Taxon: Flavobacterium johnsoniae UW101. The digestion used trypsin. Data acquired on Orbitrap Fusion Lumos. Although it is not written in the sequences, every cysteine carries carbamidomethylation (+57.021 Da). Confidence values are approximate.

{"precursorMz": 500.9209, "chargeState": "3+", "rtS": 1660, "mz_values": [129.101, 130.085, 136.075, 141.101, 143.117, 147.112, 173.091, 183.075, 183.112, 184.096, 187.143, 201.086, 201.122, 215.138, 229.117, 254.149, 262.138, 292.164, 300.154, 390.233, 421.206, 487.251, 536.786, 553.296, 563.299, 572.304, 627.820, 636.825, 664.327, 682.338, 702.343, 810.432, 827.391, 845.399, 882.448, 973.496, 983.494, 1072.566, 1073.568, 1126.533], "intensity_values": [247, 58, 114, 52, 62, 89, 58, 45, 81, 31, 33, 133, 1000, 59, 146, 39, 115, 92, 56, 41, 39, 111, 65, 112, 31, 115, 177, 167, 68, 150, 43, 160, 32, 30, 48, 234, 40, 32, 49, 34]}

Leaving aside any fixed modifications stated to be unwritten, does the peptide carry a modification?
No reportable modification.

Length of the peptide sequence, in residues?
12 amino acid residues.

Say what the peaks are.
129.10: y1-H2O
130.09: y1-NH3
136.08: immonium Y
147.11: y1
173.09: EA-CO internal
183.08: EA-H2O internal
201.09: EA internal
201.12: a2
229.12: b2
262.14: y2
292.16: YK internal
300.15: EAV internal
390.23: y3
421.21: YKE internal
487.25: y7++
536.79: y8++
553.30: y4
563.30: y9-H2O++
572.30: y9++
627.82: y10-H2O++
636.83: y10++
664.33: y5-H2O
682.34: y5
810.43: y6
973.50: y7
1072.57: y8

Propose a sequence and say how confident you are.
DLEAVYKEYKDK
Confidence: 99%
Also possible: none

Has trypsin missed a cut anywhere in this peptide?
2; cleavage was missed after K7 and K10.